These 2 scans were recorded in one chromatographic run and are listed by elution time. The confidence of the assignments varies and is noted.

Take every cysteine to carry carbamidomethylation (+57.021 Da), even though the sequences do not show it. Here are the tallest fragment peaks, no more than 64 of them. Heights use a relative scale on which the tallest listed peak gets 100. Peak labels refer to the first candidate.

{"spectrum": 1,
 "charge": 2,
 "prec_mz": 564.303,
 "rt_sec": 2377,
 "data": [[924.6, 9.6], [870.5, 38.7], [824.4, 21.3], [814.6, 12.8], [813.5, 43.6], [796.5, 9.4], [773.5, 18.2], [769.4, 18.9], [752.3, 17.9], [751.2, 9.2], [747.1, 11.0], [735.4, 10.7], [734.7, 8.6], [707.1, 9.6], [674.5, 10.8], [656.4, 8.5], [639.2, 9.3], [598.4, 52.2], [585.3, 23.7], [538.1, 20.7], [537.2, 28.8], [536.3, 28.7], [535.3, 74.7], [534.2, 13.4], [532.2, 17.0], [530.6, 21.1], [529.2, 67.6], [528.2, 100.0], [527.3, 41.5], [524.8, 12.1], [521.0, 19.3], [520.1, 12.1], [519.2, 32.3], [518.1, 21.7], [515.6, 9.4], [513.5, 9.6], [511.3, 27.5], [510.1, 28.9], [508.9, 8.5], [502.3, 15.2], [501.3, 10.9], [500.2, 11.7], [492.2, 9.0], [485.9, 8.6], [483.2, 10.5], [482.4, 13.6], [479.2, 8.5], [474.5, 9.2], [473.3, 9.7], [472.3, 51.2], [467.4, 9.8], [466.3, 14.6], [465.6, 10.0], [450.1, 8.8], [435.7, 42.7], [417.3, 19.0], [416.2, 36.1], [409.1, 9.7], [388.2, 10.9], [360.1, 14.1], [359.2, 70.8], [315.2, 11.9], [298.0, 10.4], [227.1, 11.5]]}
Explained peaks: 298.0 b2-NH3 | 315.2 b2 | 359.2 y3 | 360.1 y3 M+1 | 472.3 y4 | 473.3 y4 M+1 | 585.3 y5 | 769.4 b6 | 813.5 y7 | 814.6 y7 M+1
Sequence: WQNNLLPSR (confidence 75%); alternatively something else (confidence 25%)

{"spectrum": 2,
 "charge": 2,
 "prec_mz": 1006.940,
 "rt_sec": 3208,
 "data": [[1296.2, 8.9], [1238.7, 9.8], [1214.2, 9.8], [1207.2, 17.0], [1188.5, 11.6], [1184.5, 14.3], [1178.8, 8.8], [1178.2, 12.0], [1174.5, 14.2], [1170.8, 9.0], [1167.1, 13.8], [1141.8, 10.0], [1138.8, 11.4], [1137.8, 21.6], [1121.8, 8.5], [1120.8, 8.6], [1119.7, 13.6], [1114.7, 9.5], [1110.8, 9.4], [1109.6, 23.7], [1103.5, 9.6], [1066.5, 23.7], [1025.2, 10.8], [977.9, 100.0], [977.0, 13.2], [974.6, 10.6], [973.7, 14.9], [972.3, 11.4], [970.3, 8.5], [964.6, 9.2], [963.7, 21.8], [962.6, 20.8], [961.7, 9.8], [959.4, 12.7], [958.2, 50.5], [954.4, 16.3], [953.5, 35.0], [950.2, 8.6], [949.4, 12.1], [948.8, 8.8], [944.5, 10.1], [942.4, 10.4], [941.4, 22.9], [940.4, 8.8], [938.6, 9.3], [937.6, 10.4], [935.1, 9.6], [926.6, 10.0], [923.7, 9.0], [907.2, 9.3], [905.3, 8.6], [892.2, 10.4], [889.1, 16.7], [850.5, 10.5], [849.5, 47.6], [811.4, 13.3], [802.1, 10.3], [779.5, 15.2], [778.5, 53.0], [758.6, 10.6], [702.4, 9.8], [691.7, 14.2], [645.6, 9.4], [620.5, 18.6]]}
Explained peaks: 620.5 y6 | 778.5 y8 | 779.5 y8 M+1 | 849.5 y9 | 850.5 y9 M+1 | 953.5 b8-H3PO4 | 954.4 b8-H3PO4 M+1 | 958.2 parent-H3PO4^2+ | 962.6 y10 | 1066.5 b9-H3PO4 | 1109.6 y11 | 1137.8 b10-H3PO4 | 1138.8 b10-H3PO4 M+1 | 1238.7 y12
Sequence: FFQGS(+79.97)QEFLASASASAER (confidence 90%)
Modified residues: phosphorylation on S5 | Theoretical neutral mass: 2011.8677 Da | Species: Homo sapiens

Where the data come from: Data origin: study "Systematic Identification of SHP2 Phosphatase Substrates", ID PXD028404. The sample analysed here came from Homo sapiens. The sample: strain: HEK293 SHP2 knockout; material: cells; genotype: SHP2 C459S/D425A substrate-trapping mutant; treatment: EGF. Protease: trypsin. The instrument in this experiment was LTQ Orbitrap Velos; ions were fragmented by CID. Low-resolution MS/MS; allow 0.5 m/z on fragment masses.